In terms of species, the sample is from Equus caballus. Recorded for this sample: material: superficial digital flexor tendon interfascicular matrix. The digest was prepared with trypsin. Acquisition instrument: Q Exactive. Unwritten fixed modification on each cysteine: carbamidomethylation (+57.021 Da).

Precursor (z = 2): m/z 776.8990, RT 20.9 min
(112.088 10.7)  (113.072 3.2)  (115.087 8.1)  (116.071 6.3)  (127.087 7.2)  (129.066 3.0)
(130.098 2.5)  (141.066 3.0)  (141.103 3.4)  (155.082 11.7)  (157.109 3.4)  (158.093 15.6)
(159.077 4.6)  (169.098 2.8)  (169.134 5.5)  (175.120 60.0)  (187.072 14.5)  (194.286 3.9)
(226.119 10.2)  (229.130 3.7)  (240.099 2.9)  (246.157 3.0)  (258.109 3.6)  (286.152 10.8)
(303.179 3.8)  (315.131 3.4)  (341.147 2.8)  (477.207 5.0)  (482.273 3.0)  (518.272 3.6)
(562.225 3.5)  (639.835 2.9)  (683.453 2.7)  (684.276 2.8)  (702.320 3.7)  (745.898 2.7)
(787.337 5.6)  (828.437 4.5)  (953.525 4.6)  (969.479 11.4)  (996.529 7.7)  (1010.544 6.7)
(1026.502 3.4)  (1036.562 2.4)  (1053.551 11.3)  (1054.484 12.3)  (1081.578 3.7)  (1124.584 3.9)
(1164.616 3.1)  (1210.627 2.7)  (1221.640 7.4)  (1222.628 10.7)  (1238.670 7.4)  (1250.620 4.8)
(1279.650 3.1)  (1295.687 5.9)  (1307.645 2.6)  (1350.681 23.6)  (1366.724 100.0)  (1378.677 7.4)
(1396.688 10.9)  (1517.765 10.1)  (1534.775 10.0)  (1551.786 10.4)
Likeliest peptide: EGGPASGWAGLLPGGAR
Reliability: very weak, 25%
Lower-ranked matches: RAEGLYLFENGQR (very weak, 20%)
More than one sequence is compatible with the scan.
Peak annotations, assuming the first: 112.088 (Imm-R-NH3), 127.087 (internal-GP-CO), 129.066 (internal-AG), 141.103 (internal-PA-CO), 155.082 (internal-GP), 157.109 (y_1-H2O), 158.093 (y_1-NH3), 159.077 (a_2), 169.098 (internal-PA), 175.120 (y_1), 187.072 (b_2), 226.119 (internal-GPA), 229.130 (y_2-NH3), 246.157 (y_2), 286.152 (y_3-NH3), 303.179 (y_3), 341.147 (b_4), 1124.584 (y_12-NH3), 1222.628 (a_14), 1250.620 (b_14), 1279.650 (a_15), 1307.645 (b_15), 1350.681 (a_16), 1366.724 (y_15), 1378.677 (b_16)